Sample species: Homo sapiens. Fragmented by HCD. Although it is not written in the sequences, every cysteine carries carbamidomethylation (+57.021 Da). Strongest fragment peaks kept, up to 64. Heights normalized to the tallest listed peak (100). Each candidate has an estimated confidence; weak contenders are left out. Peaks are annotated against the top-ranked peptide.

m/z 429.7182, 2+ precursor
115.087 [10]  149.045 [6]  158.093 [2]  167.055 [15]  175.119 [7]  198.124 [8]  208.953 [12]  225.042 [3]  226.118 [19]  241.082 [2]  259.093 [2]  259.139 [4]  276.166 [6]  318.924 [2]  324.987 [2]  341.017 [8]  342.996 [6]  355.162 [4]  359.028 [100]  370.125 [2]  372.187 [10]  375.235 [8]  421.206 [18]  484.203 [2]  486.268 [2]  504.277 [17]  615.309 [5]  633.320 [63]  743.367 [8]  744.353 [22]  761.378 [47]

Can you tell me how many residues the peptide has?
Number of residues: 7.

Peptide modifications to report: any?
None to report.

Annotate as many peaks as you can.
{"175.119": "y1", "276.166": "y2", "375.235": "y3", "504.277": "y4", "633.320": "y5", "761.378": "y6", "226.118": "b2", "355.162": "b3", "484.203": "b4", "158.093": "y1-NH3", "259.139": "y2-NH3", "486.268": "y4-H2O", "615.309": "y5-H2O", "743.367": "y6-H2O", "744.353": "y6-NH3", "372.187": "y6-H2O^2+", "198.124": "a2", "421.206": "parent-NH3^2+", "241.082": "int. EE-H2O", "259.093": "int. EE"}

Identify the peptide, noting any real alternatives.
PQEEVTR (99%)

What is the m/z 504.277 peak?
The m/z 504.277 peak is y4, meaning the last 4 residues (EVTR), charge 1+.

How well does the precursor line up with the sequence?
The calculated m/z is 429.7194, so the error is -2.8 ppm.

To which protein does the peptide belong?
Zinc finger and SCAN domain-containing protein 2 (ZSCAN2, Q7Z7L9), residues 65 to 71.

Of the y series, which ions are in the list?
y1, y2, y3, y4, y5 and y6.